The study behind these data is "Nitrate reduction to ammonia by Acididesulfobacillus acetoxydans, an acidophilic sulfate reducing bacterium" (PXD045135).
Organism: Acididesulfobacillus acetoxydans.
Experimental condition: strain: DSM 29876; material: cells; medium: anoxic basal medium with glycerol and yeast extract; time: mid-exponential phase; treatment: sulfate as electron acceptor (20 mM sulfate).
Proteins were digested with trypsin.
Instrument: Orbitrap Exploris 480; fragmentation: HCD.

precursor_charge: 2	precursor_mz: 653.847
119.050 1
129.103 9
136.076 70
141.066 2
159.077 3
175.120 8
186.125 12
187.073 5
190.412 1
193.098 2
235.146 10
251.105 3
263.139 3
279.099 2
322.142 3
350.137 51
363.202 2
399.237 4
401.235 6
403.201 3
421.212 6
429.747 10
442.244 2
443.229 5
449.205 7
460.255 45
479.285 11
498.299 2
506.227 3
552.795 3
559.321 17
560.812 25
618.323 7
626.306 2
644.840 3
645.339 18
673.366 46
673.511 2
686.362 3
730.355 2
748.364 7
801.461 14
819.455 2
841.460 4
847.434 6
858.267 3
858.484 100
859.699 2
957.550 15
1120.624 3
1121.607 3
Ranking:
* ADYVGKNVPTSR (99%)
Formula: C56H91N17O19; Monoisotopic mass: 1305.6677 Da; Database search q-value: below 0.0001; Protein: Bifunctional protein PyrR (pyrR, A0A8S0X6W9); Residues: 147-158; Protein's organism: Acididesulfobacillus acetoxydans; Neutral mass: 1305.679 Da; Order not fixed by the main ion series: T10-S11
Identified fragments:
m/z 136.076: immonium Y
m/z 159.077: a2
m/z 175.120: y1
m/z 186.125: int. GK
m/z 187.073: b2
m/z 235.146: int. YV-28
m/z 251.105: int. DY-28
m/z 263.139: int. YV
m/z 279.099: int. DY
m/z 322.142: a3
m/z 350.137: b3
m/z 363.202: y3
m/z 399.237: int. VGKN
m/z 401.235: y7^2+
m/z 421.212: a4
m/z 429.747: y8^2+
m/z 442.244: y4-18
m/z 443.229: y4-17
m/z 449.205: b4
m/z 460.255: y4
m/z 479.285: y9^2+
m/z 506.227: b5
m/z 559.321: y5
m/z 560.812: y10^2+
m/z 618.323: y11^2+
m/z 644.840: precursor-18^2+
m/z 645.339: precursor-17^2+
m/z 673.366: y6
m/z 730.355: b7-18
m/z 748.364: b7
m/z 801.461: y7
m/z 841.460: y8-17
m/z 847.434: b8
m/z 858.484: y8
m/z 957.550: y9
m/z 1120.624: y10